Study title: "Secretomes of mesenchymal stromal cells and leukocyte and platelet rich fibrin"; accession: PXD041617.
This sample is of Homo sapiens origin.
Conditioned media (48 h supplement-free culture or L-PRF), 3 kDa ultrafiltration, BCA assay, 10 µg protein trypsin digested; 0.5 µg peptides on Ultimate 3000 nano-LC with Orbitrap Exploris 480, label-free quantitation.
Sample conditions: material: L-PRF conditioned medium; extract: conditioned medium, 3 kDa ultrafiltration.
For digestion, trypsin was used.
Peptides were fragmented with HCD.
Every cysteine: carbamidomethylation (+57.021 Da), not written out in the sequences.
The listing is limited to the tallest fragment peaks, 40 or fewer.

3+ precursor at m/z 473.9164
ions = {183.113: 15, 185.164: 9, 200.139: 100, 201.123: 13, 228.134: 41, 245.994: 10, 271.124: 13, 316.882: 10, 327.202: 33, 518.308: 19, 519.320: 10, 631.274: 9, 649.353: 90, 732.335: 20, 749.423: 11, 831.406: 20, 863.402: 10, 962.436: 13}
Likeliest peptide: NLVTEDVMRMLV, probability 0.90
Mods: none
Chemical formula: C60H106N16O19S2
Precursor error: +0.9 ppm
Source protein: Glucose-6-phosphate isomerase (GPI, P06744)
Residues: 58-69
Organism: Homo sapiens
Neutral mass: 1418.727 Da
Cleavage: one end was not made by the enzyme
Fragment assignments:
a2	200.139
y5	649.353
b2	228.134
b3	327.202
y4	518.308
int. VT-H2O	183.113
int. VT	201.123